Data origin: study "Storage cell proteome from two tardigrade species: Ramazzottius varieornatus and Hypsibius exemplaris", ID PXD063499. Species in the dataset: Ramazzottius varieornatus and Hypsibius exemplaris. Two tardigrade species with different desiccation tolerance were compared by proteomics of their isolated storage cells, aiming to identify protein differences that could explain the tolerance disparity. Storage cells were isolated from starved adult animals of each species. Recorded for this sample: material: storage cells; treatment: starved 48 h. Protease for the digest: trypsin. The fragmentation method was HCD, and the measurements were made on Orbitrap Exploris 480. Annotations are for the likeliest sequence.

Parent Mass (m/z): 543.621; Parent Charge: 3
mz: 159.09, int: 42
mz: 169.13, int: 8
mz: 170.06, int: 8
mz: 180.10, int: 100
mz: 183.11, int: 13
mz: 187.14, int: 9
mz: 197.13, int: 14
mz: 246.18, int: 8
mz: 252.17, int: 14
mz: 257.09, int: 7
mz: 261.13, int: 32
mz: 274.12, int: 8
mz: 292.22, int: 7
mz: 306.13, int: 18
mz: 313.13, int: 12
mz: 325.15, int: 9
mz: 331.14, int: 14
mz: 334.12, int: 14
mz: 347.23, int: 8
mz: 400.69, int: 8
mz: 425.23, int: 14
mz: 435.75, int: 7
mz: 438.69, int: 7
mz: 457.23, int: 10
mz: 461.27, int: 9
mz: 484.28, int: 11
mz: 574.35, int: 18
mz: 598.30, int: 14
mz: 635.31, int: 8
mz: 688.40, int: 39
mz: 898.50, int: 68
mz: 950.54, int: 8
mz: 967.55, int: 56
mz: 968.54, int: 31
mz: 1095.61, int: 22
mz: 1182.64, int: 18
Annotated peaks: 246.18 y2 | 347.23 y3 | 461.27 y4 | 574.35 y5 | 688.40 y6 | 435.75 y8 2+ | 967.55 y9 | 484.28 y9 2+ | 1095.61 y11 | 1182.64 y12 | 261.13 b2 | 950.54 y9-NH3 | 197.13 b2-CH4SO | 598.30 b6-CH4SO | 183.11 int(T(-18.01)V) | 274.12 int(WS) | 306.13 int(M(+15.99)W-CO) | 313.13 int(WSG-H2O) | 331.14 int(WSG) | 334.12 int(M(+15.99)W) | 159.09 Imm-W
ID: IM(+15.99)WSGAPT(-18.01)VNLNTVK - probable, 85%
Mods: oxidation on M2 and dehydration on T8; Calculated mass: 1627.8392 Da; Explained intensity: 56%; Bond coverage: 10 of 14; Organism: Ramazzottius varieornatus; Precursor neutral mass: 1627.841 Da